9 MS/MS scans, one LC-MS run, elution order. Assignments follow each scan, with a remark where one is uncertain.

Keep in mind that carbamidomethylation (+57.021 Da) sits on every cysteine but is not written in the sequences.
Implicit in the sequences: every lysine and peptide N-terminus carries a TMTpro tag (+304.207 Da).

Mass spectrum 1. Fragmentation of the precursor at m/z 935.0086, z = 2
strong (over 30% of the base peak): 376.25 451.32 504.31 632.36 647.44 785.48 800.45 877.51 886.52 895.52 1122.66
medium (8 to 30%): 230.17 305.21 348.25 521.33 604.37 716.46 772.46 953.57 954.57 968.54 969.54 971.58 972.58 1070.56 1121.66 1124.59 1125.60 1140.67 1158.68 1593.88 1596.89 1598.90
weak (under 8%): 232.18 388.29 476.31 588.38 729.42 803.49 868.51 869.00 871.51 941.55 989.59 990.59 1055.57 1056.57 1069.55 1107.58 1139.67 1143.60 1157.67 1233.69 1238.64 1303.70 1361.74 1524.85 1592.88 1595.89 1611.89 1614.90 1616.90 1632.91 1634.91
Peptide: AQQPAPASS[+79.9663]PVK
How sure: almost certain
Elemental formula: C67[13C]14H136N17[15N]4O26P
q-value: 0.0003
Peak identities: 451.32 = y_1 +K | 647.44 = y_3 +PV | 1069.55 = y_7 | 376.25 = b_1 +A | 504.31 = b_2 +Q | 632.36 = b_3 +Q | 729.42 = b_4 +P | 800.45 = b_5 +A | 968.54 = b_7 +PA | 1055.57 = b_8 +S | 716.46 = y_4-H3PO4 | 803.49 = y_5-H3PO4 | 971.58 = y_7-H3PO4 | 1139.67 = y_9-H3PO4 | 1124.59 = b_9-H3PO4 | 348.25 = a_1 | 476.31 = a_2 | 604.37 = a_3 | 772.46 = a_5 | 305.21 = cleaved tag | 969.54 = b_7 13C | 1070.56 = y_7 13C

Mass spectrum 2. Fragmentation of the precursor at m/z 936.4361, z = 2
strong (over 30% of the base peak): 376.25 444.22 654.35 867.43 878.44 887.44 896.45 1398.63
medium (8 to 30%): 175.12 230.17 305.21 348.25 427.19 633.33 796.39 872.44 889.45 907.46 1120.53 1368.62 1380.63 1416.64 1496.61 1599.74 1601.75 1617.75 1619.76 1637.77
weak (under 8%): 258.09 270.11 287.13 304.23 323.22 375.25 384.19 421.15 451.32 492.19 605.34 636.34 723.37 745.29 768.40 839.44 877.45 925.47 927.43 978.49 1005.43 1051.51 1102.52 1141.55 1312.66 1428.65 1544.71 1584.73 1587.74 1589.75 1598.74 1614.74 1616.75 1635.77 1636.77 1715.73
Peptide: APCYAPSS[+79.9663]PLPGDR
How sure: almost certain
Elemental formula: C72[13C]7H124N19[15N]2O27PS
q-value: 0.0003
Peak identities: 175.12 = y_1 +R | 444.22 = y_4 +PGD | 654.35 = y_6 +PL | 1005.43 = y_9 +PSS[+79.9663] | 1496.61 = y_13 | 376.25 = b_1 +A | 633.33 = b_3 +PC | 796.39 = b_4 +Y | 867.43 = b_5 +A | 1051.51 = b_7 +PS | 1428.65 = b_10 +S[+79.9663]PL | 427.19 = y_4-NH3 | 636.34 = y_6-H2O | 723.37 = y_7-H3PO4 | 907.46 = y_9-H3PO4 | 978.49 = y_10-H3PO4 | 1141.55 = y_11-H3PO4 | 1398.63 = y_13-H3PO4 | 1120.53 = b_8-H3PO4 | 348.25 = a_1 | 605.34 = a_3 | 768.40 = a_4 | 839.44 = a_5 | 887.44 = precursor-H3PO4++ | 927.43 = precursor-H2O++ | 258.09 = PC internal | 270.11 = PGD internal | 421.15 = PCY internal | 492.19 = PCYA internal | 305.21 = cleaved tag

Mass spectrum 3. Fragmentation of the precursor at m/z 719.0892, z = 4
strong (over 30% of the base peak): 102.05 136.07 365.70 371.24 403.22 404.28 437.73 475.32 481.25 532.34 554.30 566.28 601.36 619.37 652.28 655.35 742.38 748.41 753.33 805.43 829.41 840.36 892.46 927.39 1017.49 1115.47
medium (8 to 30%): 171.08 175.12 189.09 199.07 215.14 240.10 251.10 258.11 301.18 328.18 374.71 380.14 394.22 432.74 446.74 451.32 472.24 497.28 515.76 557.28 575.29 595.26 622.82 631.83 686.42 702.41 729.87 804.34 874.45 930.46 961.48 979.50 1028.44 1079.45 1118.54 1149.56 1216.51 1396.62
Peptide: VAGSEGSSSTLVDYTSTSSTGGS[+79.9663]PVR
How sure: almost certain
Elemental formula: C109[13C]7H191N30[15N]2O50P
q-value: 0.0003
Peak identities: 175.12 = y_1 +R | 371.24 = y_3 +PV | 595.26 = y_5 +GS[+79.9663] | 652.28 = y_6 +G | 753.33 = y_7 +T | 840.36 = y_8 +S | 927.39 = y_9 +S | 1028.44 = y_10 +T | 1115.47 = y_11 +S | 1216.51 = y_12 +T | 404.28 = b_1 +V | 475.32 = b_2 +A | 532.34 = b_3 +G | 619.37 = b_4 +S | 748.41 = b_5 +E | 805.43 = b_6 +G | 892.46 = b_7 +S | 979.50 = b_8 +S | 497.28 = y_5-H3PO4 | 554.30 = y_6-H3PO4 | 655.35 = y_7-H3PO4 | 742.38 = y_8-H3PO4 | 829.41 = y_9-H3PO4 | 930.46 = y_10-H3PO4 | 1017.49 = y_11-H3PO4 | 1118.54 = y_12-H3PO4 | 1396.62 = y_14-H3PO4 | 601.36 = b_4-H2O | 874.45 = b_7-H2O | 961.48 = b_8-H2O | 1149.56 = b_10-H2O | 171.08 = ST-H2O internal | 189.09 = ST internal | 215.14 = TL internal | 328.18 = LVD internal | 380.14 = DYT internal | 102.05 = imm(E) | 136.07 = imm(Y)

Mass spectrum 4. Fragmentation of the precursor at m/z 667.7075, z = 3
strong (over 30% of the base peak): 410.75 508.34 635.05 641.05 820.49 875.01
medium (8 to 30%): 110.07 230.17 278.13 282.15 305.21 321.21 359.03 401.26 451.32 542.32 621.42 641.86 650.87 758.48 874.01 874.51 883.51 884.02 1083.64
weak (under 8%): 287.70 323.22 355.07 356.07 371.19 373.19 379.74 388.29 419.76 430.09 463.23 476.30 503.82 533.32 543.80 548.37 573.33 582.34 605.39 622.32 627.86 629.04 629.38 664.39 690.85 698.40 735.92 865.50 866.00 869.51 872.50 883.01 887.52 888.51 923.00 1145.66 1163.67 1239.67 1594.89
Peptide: LRYT[+79.9663]PVEHLGK
How sure: almost certain
Elemental formula: C76[13C]14H148N19[15N]4O25P
Peak identities: 451.32 = y_1 +K | 508.34 = y_2 +G | 621.42 = y_3 +L | 758.48 = y_4 +H | 379.74 = y_4++ | 887.52 = y_5 +E | 1083.64 = y_7 +PV | 542.32 = y_7++ | 287.70 = b_2++ +LR | 622.32 = b_7++ | 690.85 = b_8++ +H | 869.51 = y_5-H2O | 533.32 = y_7-H2O++ | 820.49 = b_4-H3PO4 | 410.75 = b_4-H3PO4++ | 1145.66 = b_7-H3PO4 | 573.33 = b_7-H3PO4++ | 641.86 = b_8-H3PO4++ | 698.40 = b_9-H3PO4++ | 635.05 = precursor-H3PO4+++ | 463.23 = PVEH internal | 110.07 = imm(H) | 305.21 = cleaved tag

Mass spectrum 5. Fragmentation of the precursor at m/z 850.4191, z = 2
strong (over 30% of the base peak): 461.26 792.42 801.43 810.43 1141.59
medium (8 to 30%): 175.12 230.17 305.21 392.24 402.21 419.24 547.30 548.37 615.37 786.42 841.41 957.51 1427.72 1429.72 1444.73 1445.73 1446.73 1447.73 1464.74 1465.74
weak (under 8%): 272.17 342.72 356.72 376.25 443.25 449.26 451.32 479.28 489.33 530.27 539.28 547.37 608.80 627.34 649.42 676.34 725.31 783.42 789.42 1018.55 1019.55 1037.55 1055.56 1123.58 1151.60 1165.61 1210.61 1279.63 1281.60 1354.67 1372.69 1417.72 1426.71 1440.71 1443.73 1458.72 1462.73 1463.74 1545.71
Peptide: SS[+79.9663]PSPALEQPFR
How sure: highly likely
Elemental formula: C66[13C]7H116N17[15N]2O25P
Peak identities: 175.12 = y_1 +R | 419.24 = y_3 +PF | 547.30 = y_4 +Q | 676.34 = y_5 +E | 789.42 = y_6 +L | 957.51 = y_8 +PA | 1141.59 = y_10 +PS | 392.24 = b_1 +S | 1281.60 = b_9 | 402.21 = y_3-NH3 | 530.27 = y_4-NH3 | 1123.58 = y_10-H2O | 1210.61 = y_11-H3PO4 | 461.26 = b_2-H3PO4 | 725.31 = b_4-H2O | 1055.56 = b_8-H3PO4 | 801.43 = precursor-H3PO4++ | 841.41 = precursor-H2O++ | 539.28 = PALEQ internal | 305.21 = cleaved tag

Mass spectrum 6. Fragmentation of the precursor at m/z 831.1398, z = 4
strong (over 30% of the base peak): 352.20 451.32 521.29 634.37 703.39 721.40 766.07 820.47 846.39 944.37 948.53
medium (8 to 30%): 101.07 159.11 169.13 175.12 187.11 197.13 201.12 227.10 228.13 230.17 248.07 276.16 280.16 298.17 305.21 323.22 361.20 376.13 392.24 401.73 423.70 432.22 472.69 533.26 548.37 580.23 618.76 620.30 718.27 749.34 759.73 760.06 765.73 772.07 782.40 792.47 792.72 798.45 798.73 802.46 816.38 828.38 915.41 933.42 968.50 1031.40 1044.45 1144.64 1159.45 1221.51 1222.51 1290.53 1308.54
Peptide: SEISVQPVTVTQDNLSCQSPESTSS[+79.9663]TR
How sure: about even
Lower-ranked matches: SEISVQPVTVTQDNLSCQSPESTS[+79.9663]STR [about even]
The peaks do not settle the modification site.
Peak identities, taking the likeliest candidate: 175.12 = y_1 +R | 276.16 = y_2 +T | 718.27 = y_6 | 944.37 = y_8 +PE | 472.69 = y_8++ | 1031.40 = y_9 +S | 1159.45 = y_10 +Q | 580.23 = y_10++ | 392.24 = b_1 +S | 521.29 = b_2 +E | 634.37 = b_3 +I | 721.40 = b_4 +S | 820.47 = b_5 +V | 948.53 = b_6 +Q | 1144.64 = b_8 +PV | 432.22 = y_4-H3PO4 | 533.26 = y_5-H3PO4 | 620.30 = y_6-H3PO4 | 749.34 = y_7-H3PO4 | 846.39 = y_8-H3PO4 | 423.70 = y_8-H3PO4++ | 933.42 = y_9-H3PO4 | 1221.51 = y_11-H3PO4 | 1308.54 = y_12-H3PO4 | 703.39 = b_4-H2O | 802.46 = b_5-H2O | 792.47 = a_5 | 159.11 = SV-CO internal | 169.13 = PV-CO internal | 187.11 = SV internal | 197.13 = PV internal | 201.12 = IS internal | 227.10 = PE internal | 228.13 = VQ internal | 248.07 = SC internal | 280.16 = PVT-H2O internal | 298.17 = PVT internal | 376.13 = SCQ internal | 101.07 = imm(Q) | 305.21 = cleaved tag | 1222.51 = y_11-H3PO4 13C

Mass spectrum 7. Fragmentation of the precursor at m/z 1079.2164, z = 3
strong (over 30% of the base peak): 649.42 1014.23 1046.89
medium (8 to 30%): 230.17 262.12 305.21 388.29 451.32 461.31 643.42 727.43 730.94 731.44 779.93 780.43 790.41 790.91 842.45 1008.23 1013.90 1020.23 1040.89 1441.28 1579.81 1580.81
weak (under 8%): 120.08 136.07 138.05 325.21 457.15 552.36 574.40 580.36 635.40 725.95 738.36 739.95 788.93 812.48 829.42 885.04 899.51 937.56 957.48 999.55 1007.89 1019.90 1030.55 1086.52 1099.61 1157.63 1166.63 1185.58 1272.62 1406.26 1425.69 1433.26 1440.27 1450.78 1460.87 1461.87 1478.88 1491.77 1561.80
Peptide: RLS[+79.9663]S[+79.9663]ASTGKPPLSVEDDFEK
How sure: less likely
Lower-ranked matches: RLS[+79.9663]SAS[+79.9663]TGKPPLSVEDDFEK [less likely]; RLS[+79.9663]SAST[+79.9663]GKPPLSVEDDFEK [less likely]; RLSS[+79.9663]AS[+79.9663]TGKPPLSVEDDFEK [less likely]
The peaks do not settle the modification site.
Peak identities, taking the likeliest candidate: 451.32 = y_1 +K | 580.36 = y_2 +E | 727.43 = y_3 +F | 842.45 = y_4 +D | 957.48 = y_5 +D | 1086.52 = y_6 +E | 1185.58 = y_7 +V | 1272.62 = y_8 +S | 1579.81 = y_11 +PPL | 790.41 = y_11++ | 461.31 = b_1 +R | 574.40 = b_2 +L | 1561.80 = y_11-H2O | 643.42 = b_3-H3PO4 | 779.93 = b_9-H3PO4++ | 120.08 = imm(F) | 305.21 = cleaved tag | 780.43 = b_9-H3PO4++ 13C | 790.91 = y_11++ 13C | 1580.81 = y_11 13C

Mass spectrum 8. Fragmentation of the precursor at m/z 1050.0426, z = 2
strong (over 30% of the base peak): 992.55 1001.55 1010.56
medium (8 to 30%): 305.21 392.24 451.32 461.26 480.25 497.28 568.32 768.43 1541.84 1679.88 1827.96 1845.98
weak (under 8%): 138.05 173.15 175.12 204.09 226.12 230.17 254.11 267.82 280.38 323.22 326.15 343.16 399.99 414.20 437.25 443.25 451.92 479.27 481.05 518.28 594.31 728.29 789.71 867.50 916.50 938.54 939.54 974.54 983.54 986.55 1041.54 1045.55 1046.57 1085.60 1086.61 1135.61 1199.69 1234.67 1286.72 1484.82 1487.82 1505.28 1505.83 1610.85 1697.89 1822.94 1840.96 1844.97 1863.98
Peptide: SS[+79.9663]GPTSLFAVTVAPPGAR
How sure: more likely than not
Lower-ranked matches: SSGPTS[+79.9663]LFAVTVAPPGAR [less likely]; SSGPT[+79.9663]SLFAVTVAPPGAR [less likely]
The peaks do not settle the modification site.
Peak identities, taking the likeliest candidate: 175.12 = y_1 +R | 497.28 = y_5 | 568.32 = y_6 +A | 768.43 = y_8 +TV | 867.50 = y_9 +V | 938.54 = y_10 +A | 1085.60 = y_11 +F | 392.24 = b_1 +S | 480.25 = y_5-NH3 | 461.26 = b_2-H3PO4 | 518.28 = b_3-H3PO4 | 916.50 = b_7-H3PO4 | 1041.54 = precursor-NH3++ | 305.21 = cleaved tag

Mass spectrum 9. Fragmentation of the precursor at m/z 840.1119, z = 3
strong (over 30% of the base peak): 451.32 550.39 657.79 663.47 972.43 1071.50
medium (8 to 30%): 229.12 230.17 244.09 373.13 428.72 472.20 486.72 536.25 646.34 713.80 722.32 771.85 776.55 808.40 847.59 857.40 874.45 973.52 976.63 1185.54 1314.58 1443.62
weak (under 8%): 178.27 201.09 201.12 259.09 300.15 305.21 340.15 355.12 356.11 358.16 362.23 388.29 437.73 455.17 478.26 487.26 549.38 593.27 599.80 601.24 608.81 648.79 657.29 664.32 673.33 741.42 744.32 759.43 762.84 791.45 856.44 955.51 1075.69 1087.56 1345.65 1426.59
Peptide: GSS[+79.9663]QLDVNEEVEALIVK
How sure: about even
Lower-ranked matches: GS[+79.9663]SQLDVNEEVEALIVK [less likely]
The peaks do not settle the modification site.
Peak identities, taking the likeliest candidate: 451.32 = y_1 +K | 550.39 = y_2 +V | 663.47 = y_3 +I | 776.55 = y_4 +L | 847.59 = y_5 +A | 976.63 = y_6 +E | 1075.69 = y_7 +V | 362.23 = b_1 +G | 744.32 = b_4 +SS[+79.9663]Q | 857.40 = b_5 +L | 972.43 = b_6 +D | 1071.50 = b_7 +V | 1185.54 = b_8 +N | 1314.58 = b_9 +E | 1443.62 = b_10 +E | 646.34 = b_4-H3PO4 | 759.43 = b_5-H3PO4 | 874.45 = b_6-H3PO4 | 973.52 = b_7-H3PO4 | 1087.56 = b_8-H3PO4 | 1345.65 = b_10-H3PO4 | 1426.59 = b_10-NH3 | 201.09 = EA internal | 201.12 = LD-CO internal | 229.12 = LD internal | 244.09 = NE internal | 259.09 = EE internal | 300.15 = VEA internal | 340.15 = EEV-H2O internal | 355.12 = NEE-H2O internal | 358.16 = EEV internal | 373.13 = NEE internal | 472.20 = VNEE internal | 305.21 = cleaved tag

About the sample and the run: The digestion used trypsin. Method used for fragmentation: HCD.